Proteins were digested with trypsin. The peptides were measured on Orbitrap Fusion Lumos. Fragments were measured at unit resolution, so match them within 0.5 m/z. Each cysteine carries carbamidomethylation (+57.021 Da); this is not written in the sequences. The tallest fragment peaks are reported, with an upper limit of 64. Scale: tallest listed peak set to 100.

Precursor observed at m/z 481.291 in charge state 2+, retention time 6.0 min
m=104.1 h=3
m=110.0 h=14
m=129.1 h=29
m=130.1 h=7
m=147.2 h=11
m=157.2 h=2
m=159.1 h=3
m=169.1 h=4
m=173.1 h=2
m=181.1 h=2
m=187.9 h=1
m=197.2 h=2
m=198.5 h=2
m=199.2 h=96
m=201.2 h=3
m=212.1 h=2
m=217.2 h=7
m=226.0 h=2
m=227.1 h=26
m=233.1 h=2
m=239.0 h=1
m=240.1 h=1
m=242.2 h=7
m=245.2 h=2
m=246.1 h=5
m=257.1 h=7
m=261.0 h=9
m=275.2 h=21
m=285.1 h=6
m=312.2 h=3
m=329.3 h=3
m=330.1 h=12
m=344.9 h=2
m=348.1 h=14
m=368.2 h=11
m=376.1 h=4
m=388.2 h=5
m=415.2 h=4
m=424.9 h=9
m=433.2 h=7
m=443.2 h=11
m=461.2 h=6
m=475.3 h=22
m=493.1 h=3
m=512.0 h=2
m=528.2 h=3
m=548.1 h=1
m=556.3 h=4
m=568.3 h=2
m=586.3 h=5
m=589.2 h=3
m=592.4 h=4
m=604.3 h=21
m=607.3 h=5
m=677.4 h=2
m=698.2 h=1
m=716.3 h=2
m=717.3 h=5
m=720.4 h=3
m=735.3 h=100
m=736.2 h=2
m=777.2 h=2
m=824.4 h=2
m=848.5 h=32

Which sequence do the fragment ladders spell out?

At charge 2+, a precursor m/z of 481.291 gives a neutral mass of 960.567 Da.

The y series is read from the C-terminus and starts from water plus a proton (19.018):
y1 147.2: +128.2 = K/Q
y2 275.2: +128.0 = K/Q
y3 388.2: +113.0 = L/I
y4 475.3: +87.1 = S
y5 604.3: +129.0 = E
y6 735.3: +131.0 = M
y7 848.5: +113.2 = L/I
Last y ion to whole peptide (MH+): 113.1 = L/I

Peptide matched to the spectrum: LLMESIKK, computed mass 960.568 Da. The ladders do not distinguish L from I or K from Q.

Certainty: 0.99
Interpreted peaks: 735.3 y6, 199.2 a2, 848.5 y7, 129.1 y1-H2O, 227.1 b2, 475.3 y4, 604.3 y5, 275.2 y2, 330.1 a3, 147.2 y1, 368.2 y6^2, 424.9 y7^2, 717.3 y6-H2O, 388.2 y3, 586.3 y5-H2O, 556.3 b5-H2O, 104.1 Imm-M, 736.2 y6+i